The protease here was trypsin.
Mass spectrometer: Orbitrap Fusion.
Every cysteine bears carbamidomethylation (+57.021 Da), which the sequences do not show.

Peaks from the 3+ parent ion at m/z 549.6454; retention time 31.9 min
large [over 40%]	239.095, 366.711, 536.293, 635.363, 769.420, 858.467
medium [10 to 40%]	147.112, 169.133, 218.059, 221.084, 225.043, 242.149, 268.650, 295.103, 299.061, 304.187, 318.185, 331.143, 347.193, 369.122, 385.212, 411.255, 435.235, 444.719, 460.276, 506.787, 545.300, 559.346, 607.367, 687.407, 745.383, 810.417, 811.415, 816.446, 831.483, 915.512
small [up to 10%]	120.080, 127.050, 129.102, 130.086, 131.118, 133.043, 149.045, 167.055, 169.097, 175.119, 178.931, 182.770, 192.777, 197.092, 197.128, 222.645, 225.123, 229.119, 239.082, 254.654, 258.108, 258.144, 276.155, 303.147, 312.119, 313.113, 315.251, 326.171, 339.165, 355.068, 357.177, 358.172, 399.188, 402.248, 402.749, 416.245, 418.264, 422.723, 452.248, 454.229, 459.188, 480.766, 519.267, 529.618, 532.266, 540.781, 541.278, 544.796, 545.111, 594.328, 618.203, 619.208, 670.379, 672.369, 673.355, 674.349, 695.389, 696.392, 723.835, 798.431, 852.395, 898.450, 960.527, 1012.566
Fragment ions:
635.363,b5
366.711,b6^2+
536.293,b4
816.446,y7
318.185,b5^2+
268.650,b4^2+
347.193,y3
915.512,y8
460.276,y4
831.483,b7
687.407,y6
506.787,y9^2+
607.367,a5
147.112,y1
559.346,y5
129.102,y1-18
670.379,y6-17
1012.566,y9
339.165,internal VEQ-18
798.431,y7-18
960.527,b8
454.229,internal PVEQ
276.155,y2
416.245,b7^2+
480.766,b8^2+
357.177,internal VEQ
130.086,y1-17
326.171,internal EVP
544.796,b9^2+
519.267,b4-17
258.144,y2-18
594.328,b10^2+
Proposed peptides:
1. HRIEVPVEQVLAEK | confident
Modified residues: none | Elemental formula: C73H123N21O22 | Theoretical neutral mass: 1645.9152 Da | Precursor mass error: -0.5 ppm | Explained intensity: 38% | Precursor neutral mass: 1645.914 Da | Residues the ladder does not order: H1-E4